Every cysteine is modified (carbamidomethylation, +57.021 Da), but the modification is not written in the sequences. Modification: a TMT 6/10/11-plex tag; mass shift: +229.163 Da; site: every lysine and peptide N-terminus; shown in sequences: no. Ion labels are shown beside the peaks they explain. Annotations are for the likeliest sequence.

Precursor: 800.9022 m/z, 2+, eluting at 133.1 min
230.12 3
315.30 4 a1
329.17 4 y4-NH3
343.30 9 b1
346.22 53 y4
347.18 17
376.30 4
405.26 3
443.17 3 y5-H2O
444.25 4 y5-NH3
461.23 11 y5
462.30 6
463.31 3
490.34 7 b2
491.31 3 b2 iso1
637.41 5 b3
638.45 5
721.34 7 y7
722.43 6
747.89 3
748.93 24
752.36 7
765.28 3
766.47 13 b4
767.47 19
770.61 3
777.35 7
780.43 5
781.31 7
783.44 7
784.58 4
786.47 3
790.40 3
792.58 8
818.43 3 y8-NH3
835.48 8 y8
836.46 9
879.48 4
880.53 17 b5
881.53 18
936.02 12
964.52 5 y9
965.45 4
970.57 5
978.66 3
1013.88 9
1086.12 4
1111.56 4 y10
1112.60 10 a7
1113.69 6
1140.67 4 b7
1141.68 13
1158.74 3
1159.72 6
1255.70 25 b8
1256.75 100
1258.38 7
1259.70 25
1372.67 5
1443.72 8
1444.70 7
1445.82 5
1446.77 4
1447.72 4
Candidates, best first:
#1 LFFENPYN[+0.9840]GGGR (99%)
Formula: C71[13C]4H106N17[15N]O21
Monoisotopic mass: 1599.7884 Da
Cleavages seen: 7 of 11
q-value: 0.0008
Protein: Protein mono-ADP-ribosyltransferase PARP14 (PARP14, Q460N5)
Protein positions: 246-257
Species: Homo sapiens
Measured neutral mass: 1599.790 Da

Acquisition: The sample originates from Homo sapiens. Recorded for this sample: run type: fraction series; strain: Jurkat; material: cells; health: T-cell acute lymphoblastic leukemia cell line; time: 4 hours; tmt channels: vehicle (DMSO) x3, ALV1 1 µM, ALV2 1 µM; fraction: 12. The protease here was trypsin. MS instrument: Orbitrap Fusion Lumos | fragmentation: CID. Fragment m/z values are accurate only to about 0.5.